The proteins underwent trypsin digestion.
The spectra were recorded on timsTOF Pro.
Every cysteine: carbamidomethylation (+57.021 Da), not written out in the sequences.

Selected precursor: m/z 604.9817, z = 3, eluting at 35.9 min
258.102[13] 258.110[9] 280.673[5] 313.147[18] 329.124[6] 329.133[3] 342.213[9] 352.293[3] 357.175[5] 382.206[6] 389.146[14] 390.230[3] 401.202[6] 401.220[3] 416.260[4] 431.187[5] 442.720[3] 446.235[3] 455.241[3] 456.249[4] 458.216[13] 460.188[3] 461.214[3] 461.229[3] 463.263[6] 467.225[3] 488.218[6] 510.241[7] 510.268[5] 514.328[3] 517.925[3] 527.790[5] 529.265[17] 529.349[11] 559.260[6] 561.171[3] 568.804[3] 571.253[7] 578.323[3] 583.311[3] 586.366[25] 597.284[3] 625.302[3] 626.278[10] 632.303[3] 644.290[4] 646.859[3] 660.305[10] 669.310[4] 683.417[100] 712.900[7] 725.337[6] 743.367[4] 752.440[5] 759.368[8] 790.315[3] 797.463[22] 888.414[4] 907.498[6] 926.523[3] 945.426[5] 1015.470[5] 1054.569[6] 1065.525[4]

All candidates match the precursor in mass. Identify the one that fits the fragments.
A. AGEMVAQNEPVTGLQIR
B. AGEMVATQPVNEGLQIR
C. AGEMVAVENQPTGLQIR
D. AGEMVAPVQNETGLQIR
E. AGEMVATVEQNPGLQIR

AGEMVATVEQNPGLQIR, listed as E. How many b and y ions match? 8 for A, 9 for B, 8 for C, 8 for D and 17 for E.

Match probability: 0.99
Peak labels:
- 258.110: b3
- 342.213: y6²⁺
- 357.175: int(VEQ)
- 382.206: int(NPGL)
- 389.146: b4
- 401.202: int(ATVE)
- 416.260: y3
- 463.263: y8²⁺
- 488.218: b5
- 527.790: y9²⁺
- 529.349: y4
- 559.260: b6
- 568.804: y10-NH3²⁺
- 586.366: y5
- 660.305: b7
- 683.417: y6
- 712.900: y13²⁺
- 759.368: b8
- 797.463: y7
- 888.414: b9
- 1054.569: y9